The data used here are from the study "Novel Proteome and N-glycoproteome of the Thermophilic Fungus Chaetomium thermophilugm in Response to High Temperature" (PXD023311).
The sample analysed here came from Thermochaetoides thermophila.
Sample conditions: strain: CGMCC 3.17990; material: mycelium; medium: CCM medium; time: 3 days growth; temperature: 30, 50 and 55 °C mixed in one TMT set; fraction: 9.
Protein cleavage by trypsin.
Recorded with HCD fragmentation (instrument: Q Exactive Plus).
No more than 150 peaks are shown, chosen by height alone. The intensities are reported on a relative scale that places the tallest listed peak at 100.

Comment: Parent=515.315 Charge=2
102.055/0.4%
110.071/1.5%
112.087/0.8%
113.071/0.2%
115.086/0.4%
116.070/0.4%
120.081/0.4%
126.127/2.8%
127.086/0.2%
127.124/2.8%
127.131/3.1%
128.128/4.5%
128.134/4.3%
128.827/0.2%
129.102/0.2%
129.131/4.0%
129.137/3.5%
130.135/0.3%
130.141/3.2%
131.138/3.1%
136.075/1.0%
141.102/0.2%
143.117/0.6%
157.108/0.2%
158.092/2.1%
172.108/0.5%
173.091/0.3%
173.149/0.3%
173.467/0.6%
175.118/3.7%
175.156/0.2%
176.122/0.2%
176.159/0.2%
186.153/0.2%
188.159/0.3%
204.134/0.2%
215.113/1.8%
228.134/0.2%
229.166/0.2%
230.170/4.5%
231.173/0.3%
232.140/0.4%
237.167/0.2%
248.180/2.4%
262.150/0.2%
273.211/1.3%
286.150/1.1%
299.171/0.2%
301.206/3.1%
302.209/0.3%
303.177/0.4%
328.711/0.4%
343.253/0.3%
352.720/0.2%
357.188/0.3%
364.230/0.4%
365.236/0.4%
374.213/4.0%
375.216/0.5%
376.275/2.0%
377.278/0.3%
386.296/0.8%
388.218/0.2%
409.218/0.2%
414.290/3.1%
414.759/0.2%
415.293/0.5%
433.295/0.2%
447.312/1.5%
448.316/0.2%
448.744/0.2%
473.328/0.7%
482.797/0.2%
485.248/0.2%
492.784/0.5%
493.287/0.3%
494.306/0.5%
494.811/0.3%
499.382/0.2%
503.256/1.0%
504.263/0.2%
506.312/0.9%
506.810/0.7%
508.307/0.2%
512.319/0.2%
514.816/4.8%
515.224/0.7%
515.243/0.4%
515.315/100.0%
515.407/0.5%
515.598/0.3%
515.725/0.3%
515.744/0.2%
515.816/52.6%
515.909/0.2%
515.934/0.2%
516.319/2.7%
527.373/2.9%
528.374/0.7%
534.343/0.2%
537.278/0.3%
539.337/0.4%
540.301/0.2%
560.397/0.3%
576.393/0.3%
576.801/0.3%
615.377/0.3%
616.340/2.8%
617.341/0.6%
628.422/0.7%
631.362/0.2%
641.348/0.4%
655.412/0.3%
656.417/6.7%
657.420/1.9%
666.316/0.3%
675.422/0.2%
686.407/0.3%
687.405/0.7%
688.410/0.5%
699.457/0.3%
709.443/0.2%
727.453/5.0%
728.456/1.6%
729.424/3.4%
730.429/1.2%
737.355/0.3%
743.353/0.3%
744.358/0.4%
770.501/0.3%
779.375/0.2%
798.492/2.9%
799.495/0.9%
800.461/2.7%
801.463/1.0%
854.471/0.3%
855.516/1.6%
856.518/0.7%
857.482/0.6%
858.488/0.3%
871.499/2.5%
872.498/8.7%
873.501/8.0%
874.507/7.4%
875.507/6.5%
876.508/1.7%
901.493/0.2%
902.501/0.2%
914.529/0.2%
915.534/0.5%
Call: (+229.16)-AIIEAAGR
Estimated probability: 99%
PTMs: a TMT 6/10/11-plex tag on the N-terminus; Bond coverage: 7 of 7; From protein: Endoplasmic oxidoreductin-1 (CTHT_0058530, G0SCV7); Residues: 248-255
Ion assignments: 175.118 -> y1; 232.140 -> y2; 303.177 -> y3; 374.213 -> y4; 503.256 -> y5; 616.340 -> y6; 729.424 -> y7; 301.206 -> b1; 414.290 -> b2; 527.373 -> b3; 656.417 -> b4; 727.453 -> b5; 798.492 -> b6; 855.516 -> b7; 157.108 -> y1-H2O; 158.092 -> y1-NH3; 215.113 -> y2-NH3; 286.150 -> y3-NH3; 357.188 -> y4-NH3; 485.248 -> y5-H2O; 709.443 -> b5-H2O; 273.211 -> a1; 386.296 -> a2; 499.382 -> a3; 628.422 -> a4; 699.457 -> a5; 770.501 -> a6; 506.312 -> parent-H2O++; 515.315 -> parent++; 102.055 -> imm E; 112.087 -> imm R-NH3; 230.170 -> tag ion; 126.127 -> reporter ion; 127.124 -> reporter ion; 127.131 -> reporter ion; 128.128 -> reporter ion; 128.134 -> reporter ion; 129.131 -> reporter ion; 129.137 -> reporter ion; 130.135 -> reporter ion; 130.141 -> reporter ion; 131.138 -> reporter ion; 176.122 -> y1 isotope; 231.173 -> tag ion isotope; 302.209 -> b1 isotope; 375.216 -> y4 isotope; 415.293 -> b2 isotope; 504.263 -> y5 isotope; 506.810 -> parent-H2O++ isotope; 528.374 -> b3 isotope; 617.341 -> y6 isotope; 657.420 -> b4 isotope; 728.456 -> b5 isotope; 730.429 -> y7 isotope; 799.495 -> b6 isotope; 856.518 -> b7 isotope